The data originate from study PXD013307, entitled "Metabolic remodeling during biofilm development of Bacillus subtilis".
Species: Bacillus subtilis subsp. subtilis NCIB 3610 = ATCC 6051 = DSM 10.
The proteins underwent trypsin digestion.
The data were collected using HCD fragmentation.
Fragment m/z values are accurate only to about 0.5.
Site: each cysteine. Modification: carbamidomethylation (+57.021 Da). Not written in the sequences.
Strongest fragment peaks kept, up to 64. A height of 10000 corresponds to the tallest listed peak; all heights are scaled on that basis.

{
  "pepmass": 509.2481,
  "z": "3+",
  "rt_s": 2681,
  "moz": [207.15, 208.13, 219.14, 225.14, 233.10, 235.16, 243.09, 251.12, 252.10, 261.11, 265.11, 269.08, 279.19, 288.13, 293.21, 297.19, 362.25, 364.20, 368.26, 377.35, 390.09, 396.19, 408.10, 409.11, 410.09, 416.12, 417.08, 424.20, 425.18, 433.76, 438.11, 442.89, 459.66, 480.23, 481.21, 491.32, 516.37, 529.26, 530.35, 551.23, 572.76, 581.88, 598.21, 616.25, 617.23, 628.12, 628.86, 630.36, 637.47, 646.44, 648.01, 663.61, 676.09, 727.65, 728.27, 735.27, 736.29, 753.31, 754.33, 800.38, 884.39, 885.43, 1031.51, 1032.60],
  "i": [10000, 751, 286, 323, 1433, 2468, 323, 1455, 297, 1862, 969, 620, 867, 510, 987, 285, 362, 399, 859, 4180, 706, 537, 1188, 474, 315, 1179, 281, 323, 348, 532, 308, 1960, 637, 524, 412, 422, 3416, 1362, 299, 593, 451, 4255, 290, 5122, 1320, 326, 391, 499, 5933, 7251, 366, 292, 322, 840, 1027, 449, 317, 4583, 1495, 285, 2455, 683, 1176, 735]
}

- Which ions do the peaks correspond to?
  y2 +LR = 288.13, y3 +Q = 416.12, y4 +L = 529.26, y4++ = 265.11, y5 +S = 616.25, y6 +H = 753.31, y6++ = 377.35, y7 +M = 884.39, y7++ = 442.89, y8 +F = 1031.51, y8++ = 516.37, y9++ +M = 581.88, y10++ +E = 646.44, y11++ +Y = 728.27, b2 +AY = 235.16, b3 +E = 364.20, y6-H2O++ = 368.26, y10-H2O++ = 637.47, a2 = 207.15, y3 isotope = 417.08, y4 isotope = 530.35, y5 isotope = 617.23, y6 isotope = 754.33, y7 isotope = 885.43, y8 isotope = 1032.60

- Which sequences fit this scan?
  AYEMFMHSLQLR - 0.99

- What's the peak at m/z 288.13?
  m/z 288.13 is labelled y2, which refers to the last 2 residues (LR), charge 1+.